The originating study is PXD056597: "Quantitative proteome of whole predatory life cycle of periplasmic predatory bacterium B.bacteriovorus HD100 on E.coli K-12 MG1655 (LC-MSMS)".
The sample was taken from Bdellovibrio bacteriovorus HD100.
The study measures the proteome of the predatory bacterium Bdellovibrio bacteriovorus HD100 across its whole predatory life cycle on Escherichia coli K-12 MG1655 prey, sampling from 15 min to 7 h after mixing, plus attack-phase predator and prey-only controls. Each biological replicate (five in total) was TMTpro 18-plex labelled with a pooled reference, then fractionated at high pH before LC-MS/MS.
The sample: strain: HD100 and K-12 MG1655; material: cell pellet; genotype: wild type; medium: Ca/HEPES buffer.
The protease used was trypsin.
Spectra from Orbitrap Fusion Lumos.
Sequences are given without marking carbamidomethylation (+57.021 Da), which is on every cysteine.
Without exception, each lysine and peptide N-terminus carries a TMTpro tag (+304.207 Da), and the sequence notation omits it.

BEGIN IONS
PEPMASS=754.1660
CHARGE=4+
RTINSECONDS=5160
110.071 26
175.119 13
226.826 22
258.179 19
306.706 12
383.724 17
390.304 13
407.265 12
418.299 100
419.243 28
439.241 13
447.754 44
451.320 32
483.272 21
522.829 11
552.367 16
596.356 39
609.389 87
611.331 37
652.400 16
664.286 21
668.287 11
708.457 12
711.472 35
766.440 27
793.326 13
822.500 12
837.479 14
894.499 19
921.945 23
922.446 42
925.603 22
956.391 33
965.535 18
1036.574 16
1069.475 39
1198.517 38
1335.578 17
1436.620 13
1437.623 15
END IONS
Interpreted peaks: y1 = 451.320, y2 = 552.367, y3 = 609.389, y4 = 708.457, y5 = 822.500, b1 = 418.299, b3 = 652.400, b4 = 766.440, b5 = 837.479, b6 = 894.499, b7 = 965.535, b8 = 1036.574, a1 = 390.304
Top candidate: ISFNAGAANASIDALGLTAENVGTK
Probability: 0.99
Next best: none found
Theoretical neutral mass: 3012.6377 Da; Error: -0.9 ppm; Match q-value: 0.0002; Neutral mass: 3012.635 Da; Order not shown by the fragments: S2-F3, N9-E20
Another precursor seems to contribute: IPPVITHEIYEGWMDR, charge 3, m/z 754.06; its peaks: y1 = 175.119, y5 = 664.286, b4 = 711.472, y6 = 793.326, b6 = 925.603, y7 = 956.391, y8 = 1069.475, y9 = 1198.517, y10 = 1335.578, y11 = 1436.620